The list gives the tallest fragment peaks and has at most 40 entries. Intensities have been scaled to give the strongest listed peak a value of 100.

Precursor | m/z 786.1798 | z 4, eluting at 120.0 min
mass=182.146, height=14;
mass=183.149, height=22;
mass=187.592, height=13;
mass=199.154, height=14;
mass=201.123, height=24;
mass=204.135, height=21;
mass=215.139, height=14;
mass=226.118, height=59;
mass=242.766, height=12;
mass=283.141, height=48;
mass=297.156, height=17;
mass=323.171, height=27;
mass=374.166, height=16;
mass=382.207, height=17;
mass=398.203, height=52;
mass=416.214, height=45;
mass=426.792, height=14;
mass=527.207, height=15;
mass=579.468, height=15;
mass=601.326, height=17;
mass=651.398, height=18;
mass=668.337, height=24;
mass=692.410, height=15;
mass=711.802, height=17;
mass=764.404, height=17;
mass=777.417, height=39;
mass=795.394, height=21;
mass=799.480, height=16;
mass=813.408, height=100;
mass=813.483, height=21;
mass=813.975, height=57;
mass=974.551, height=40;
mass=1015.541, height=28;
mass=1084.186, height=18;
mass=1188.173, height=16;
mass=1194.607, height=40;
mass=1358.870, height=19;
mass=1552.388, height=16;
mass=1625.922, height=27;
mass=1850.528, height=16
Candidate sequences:
  LEGRPDLKPLPLPQAPPQPQGVPDGKPDGK (prob. 60%)
Measured neutral mass: 3140.690 Da
Assigned peaks: 204.14 (y2), 215.14 (a2), 226.12 (internal-PQ), 283.14 (internal-PQG), 297.16 (internal-PQA), 323.17 (internal-PPQ), 382.21 (b7-H2O++), 398.20 (y4-H2O), 416.21 (y4), 601.33 (y6), 668.34 (b6), 764.40 (b7-NH3), 795.39 (y8-H2O), 813.41 (y8), 813.48 (b15++), 974.55 (b18++), 1194.61 (y12), 1625.92 (b15)

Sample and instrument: Species of origin: Chlorobaculum tepidum TLS. Digestion enzyme: trypsin. The technique used to fragment the peptides was HCD.